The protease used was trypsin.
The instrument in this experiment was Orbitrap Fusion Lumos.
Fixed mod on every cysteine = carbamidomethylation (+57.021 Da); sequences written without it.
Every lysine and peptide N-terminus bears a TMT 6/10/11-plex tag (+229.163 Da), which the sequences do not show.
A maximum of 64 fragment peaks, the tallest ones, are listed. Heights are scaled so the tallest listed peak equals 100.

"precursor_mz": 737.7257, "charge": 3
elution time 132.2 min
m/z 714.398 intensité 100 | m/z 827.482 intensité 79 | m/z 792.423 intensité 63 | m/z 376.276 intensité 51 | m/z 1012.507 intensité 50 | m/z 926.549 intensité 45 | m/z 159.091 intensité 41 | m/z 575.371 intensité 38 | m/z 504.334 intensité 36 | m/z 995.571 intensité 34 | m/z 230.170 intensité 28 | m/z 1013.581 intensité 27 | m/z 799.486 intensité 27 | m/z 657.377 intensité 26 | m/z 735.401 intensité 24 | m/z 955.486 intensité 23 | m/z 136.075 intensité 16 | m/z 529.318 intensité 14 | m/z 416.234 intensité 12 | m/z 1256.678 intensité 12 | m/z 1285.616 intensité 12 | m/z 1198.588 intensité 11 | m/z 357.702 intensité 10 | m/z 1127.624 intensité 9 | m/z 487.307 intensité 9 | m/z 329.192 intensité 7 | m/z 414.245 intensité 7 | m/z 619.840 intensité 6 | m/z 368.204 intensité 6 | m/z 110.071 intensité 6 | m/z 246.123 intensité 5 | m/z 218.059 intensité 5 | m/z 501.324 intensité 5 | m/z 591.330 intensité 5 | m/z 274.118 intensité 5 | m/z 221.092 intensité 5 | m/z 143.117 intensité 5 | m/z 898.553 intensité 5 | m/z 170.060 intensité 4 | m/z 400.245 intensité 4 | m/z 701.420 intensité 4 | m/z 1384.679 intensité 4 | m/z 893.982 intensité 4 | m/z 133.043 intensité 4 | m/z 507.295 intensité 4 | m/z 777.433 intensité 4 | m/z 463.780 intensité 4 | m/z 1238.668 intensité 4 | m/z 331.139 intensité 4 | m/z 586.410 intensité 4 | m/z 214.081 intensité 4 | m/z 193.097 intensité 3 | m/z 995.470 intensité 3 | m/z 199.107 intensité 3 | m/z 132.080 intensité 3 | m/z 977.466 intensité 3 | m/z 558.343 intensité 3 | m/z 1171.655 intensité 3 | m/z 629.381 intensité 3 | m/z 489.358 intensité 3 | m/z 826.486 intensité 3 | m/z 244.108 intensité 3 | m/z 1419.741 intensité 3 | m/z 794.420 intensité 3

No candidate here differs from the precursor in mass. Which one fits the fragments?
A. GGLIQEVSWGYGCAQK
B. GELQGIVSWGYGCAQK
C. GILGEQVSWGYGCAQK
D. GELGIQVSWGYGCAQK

Final answer: B, GELQGIVSWGYGCAQK. The b and y ion matches total 16 for A, 20 for B, 16 for C and 18 for D.

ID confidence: 99%
Ion assignments: y(1) (376.28); y(2) (504.33); y(3) (575.37); y(4) (735.40); y(4)(2+) (368.20); y(5) (792.42); y(6) (955.49); y(7) (1012.51); y(8) (1198.59); y(9) (1285.62); y(10) (1384.68); b(2) (416.23); b(3) (529.32); b(4) (657.38); b(5) (714.40); b(6) (827.48); b(7) (926.55); b(8) (1013.58); b(10) (1256.68); b(11) (1419.74); y(2)-NH3 (487.31); y(3)-NH3 (558.34); b(8)-H2O (995.57); b(10)-H2O (1238.67); a(3) (501.32); a(4) (629.38); a(6) (799.49); a(7) (898.55); internal GY-CO (193.10); internal GC (218.06); internal GY (221.09); internal WG (244.11); internal SW-CO (246.12); internal SW (274.12); internal SWG (331.14); imm(C(cam)) (133.04); imm(Y) (136.08); imm(W) (159.09); tag ion (230.17)